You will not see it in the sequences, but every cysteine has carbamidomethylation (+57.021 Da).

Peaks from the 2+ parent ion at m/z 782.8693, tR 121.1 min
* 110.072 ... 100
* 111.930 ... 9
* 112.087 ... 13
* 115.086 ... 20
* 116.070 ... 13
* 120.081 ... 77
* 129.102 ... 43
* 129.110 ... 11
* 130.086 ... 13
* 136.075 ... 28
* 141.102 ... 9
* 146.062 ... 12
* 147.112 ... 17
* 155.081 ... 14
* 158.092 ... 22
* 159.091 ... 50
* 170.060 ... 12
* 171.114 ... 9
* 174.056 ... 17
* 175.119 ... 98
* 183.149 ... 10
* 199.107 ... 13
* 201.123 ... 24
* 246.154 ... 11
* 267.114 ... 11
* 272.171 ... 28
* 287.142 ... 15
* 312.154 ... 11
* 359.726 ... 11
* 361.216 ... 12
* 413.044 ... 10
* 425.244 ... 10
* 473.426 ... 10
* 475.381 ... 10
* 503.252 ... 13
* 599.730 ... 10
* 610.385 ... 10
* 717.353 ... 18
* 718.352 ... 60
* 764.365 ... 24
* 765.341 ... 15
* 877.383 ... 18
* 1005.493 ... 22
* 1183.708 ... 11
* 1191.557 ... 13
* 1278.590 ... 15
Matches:
#1 [+42.0106]-MLSWKDEEELSR (prob. 0.99)
Modified residues: acetylation on the N-terminus
Calculated mass: 1563.7239 Da
Precursor mass error: +0.1 ppm
Matched intensity: 31%
Taxon: Chlamydomonas reinhardtii
Neutral mass: 1563.724 Da
Peak labels: 112.087 (Imm-R-NH3), 146.062 (a1+), 158.092 (y1-NH3+), 159.091 (Imm-W), 174.056 (b1+), 175.119 (y1+), 287.142 (b2+), 503.252 (y8++), 877.383 (y7+), 1005.493 (y8+), 1191.557 (y9+), 1278.590 (y10+)

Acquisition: Biological source: Chlamydomonas reinhardtii. The study characterises the ciliary glycocalyx of Chlamydomonas reinhardtii, whose main component is the mucin-like glycoprotein FMG1B, using cryo-EM, cryo-ET and proteomics, and compares wild type with fmg1b and fmg1a-fmg1b mutants. The runs deposited here are in-source CID LC-MS/MS analyses of isolated cilia from the wild-type strain, used to identify N-glycosites of FMG1B. Sample conditions: strain: M32; genotype: wild type; material: isolated cilia. The digestion used trypsin. Instrument used: Q Exactive HF. Fragmentation used: HCD.